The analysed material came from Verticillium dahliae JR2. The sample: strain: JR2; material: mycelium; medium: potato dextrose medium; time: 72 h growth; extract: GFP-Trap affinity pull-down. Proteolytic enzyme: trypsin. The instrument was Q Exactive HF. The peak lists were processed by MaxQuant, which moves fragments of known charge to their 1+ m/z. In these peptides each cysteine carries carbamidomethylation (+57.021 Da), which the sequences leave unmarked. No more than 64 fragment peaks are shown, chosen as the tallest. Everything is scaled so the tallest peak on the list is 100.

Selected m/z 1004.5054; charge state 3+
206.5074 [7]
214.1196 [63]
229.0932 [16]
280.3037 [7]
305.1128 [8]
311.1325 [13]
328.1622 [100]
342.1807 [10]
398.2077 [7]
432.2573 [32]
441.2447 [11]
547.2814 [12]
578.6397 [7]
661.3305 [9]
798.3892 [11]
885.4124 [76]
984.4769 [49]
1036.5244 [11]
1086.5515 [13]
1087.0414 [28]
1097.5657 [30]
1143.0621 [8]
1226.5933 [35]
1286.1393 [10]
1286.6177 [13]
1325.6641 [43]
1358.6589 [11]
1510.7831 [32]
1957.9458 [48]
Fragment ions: b2+ (214.1196), internal NN (229.0932), b3-NH3+ (311.1325), b3+ (328.1622), y4+ (432.2573), b4+ (441.2447), y5+ (547.2814), y6+ (661.3305), y7+ (798.3892), y8+ (885.4124), y9+ (984.4769), b10-H2O+ (1036.5244), y21++ (1086.5515), y10+ (1097.5657), y11+ (1226.5933), y25++ (1286.1393), y12+ (1325.6641), y14+ (1510.7831), y19+ (1957.9458)
Interpretation: VNNLGDNITISSSADGKVEIVSHNDLSGR
Chance of being right: 0.99
Other contenders: none found
Modifications: none
Formula: C124H207N39O48
Monoisotopic mass: 3010.4956 Da
Precursor error: -0.4 ppm
Explained intensity: 85%
Order taken from the database: V1-N2, G5-I8, T9-I10, S11-D15, G16-K17, L26-R29